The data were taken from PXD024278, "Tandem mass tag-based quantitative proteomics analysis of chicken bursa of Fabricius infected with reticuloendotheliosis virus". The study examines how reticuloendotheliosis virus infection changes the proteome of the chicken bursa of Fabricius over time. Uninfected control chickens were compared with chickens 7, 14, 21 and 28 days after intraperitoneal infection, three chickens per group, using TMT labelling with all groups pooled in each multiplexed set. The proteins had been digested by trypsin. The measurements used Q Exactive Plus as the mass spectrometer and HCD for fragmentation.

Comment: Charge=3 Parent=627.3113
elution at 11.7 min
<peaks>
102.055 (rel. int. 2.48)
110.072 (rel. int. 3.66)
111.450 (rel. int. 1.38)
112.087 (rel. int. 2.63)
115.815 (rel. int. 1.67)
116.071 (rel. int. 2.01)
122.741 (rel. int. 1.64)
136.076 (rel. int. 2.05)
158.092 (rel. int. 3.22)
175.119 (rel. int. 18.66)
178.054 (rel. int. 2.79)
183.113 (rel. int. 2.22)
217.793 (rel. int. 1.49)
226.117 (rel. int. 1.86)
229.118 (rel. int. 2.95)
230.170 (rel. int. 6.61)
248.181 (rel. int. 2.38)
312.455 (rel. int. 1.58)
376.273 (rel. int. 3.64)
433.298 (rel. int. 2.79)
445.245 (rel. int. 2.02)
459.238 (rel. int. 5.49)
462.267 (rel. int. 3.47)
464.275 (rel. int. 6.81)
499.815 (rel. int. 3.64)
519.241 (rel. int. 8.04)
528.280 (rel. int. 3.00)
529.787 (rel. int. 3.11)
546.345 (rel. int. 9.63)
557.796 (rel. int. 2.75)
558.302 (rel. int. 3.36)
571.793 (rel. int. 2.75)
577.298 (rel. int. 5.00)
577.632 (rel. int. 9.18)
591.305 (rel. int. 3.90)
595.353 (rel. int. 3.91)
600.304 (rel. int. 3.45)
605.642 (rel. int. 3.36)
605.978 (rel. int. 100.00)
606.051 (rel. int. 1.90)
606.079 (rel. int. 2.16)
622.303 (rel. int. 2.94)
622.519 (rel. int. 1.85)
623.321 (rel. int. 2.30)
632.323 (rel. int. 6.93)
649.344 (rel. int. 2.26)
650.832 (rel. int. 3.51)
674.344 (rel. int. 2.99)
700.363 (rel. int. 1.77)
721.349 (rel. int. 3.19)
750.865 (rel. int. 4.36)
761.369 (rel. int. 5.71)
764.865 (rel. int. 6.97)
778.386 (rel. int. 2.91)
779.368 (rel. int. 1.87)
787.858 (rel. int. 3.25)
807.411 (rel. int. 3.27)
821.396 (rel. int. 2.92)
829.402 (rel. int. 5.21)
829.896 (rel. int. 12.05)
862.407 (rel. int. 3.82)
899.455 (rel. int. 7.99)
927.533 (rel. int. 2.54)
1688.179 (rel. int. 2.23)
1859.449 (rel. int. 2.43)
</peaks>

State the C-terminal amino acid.
Arginine (R)

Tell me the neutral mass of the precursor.
Evaluating 3 × (m/z − 1.00728) gives 1878.912 Da.

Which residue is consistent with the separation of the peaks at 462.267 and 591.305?
The interval measures 129.038 and matches glutamate (E), residue mass 129.043.

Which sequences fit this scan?
[TMT6plex]-C[Carbamidomethyl]ELERPQM[Oxidation]ESSIR (almost certain, 99%)

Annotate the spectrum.
ion	m/z
imm E	102.055
imm R-NH3	112.087
y1-NH3	158.092
y1	175.119
cleaved tag	230.170
y4-NH3	445.245
b5(2+)	459.238
y4	462.267
b2	519.241
internal ELER	528.280
b7(2+)	571.793
y5	591.305
precursor-CH4SO(3+)	605.978
b3	632.323
y6-CH4SO	674.344
b4	761.369
b11-H2O(2+)	787.858
b5-H2O	899.455

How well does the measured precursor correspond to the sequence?
The m/z should be 627.3116 in theory, so the error is -0.5 ppm.

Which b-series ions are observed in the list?
b2, b3, b4, b5 and b7.

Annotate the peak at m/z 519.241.
Peak m/z 519.241 -> b2: the first 2 residues (CE), charge 1+.

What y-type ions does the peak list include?
y1, y4 and y5.